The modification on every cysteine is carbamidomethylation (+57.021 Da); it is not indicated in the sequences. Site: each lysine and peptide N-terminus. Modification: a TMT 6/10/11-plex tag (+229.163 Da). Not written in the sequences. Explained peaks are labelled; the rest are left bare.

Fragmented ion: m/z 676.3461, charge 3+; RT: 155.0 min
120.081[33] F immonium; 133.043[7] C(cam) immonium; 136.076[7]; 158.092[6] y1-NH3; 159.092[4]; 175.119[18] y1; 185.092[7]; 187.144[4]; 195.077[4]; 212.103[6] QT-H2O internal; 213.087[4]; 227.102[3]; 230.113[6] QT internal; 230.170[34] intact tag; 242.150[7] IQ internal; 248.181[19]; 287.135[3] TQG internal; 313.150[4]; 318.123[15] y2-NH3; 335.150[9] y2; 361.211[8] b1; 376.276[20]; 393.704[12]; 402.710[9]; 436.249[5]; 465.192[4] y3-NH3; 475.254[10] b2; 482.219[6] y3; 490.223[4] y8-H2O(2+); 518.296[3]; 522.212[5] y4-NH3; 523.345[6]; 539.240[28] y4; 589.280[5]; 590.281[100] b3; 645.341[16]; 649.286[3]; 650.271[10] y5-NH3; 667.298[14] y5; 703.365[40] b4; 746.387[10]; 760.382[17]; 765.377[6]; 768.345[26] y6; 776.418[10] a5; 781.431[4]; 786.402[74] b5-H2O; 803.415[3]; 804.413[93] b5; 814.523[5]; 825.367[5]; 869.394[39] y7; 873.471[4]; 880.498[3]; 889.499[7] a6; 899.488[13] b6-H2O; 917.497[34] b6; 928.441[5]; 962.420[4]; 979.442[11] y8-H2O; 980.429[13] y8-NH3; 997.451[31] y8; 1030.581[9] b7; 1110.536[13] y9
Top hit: MNDLTIIQTTQGFCR
Estimated probability: 0.99
Formula: C83[13C]4H144N23[15N]O27S2; Mass error: -0.7 ppm; Share of listed intensity explained: 79%; Protein: Phosphopentomutase (PGM2, Q96G03); Protein positions: 73-87; Protein's organism: Homo sapiens; Stretches of unproven order: none

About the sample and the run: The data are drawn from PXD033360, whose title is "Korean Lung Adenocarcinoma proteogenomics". The sample under study is from Homo sapiens. Conditions of this sample: material: lung tissue; clinical group: never-smoker lung adenocarcinoma without EGFR or ALK alteration; extract: tryptic peptides, high-pH reversed-phase fraction, global proteome; fraction: 6. Enzymatic digestion was performed using trypsin. Measured on Q Exactive (HCD).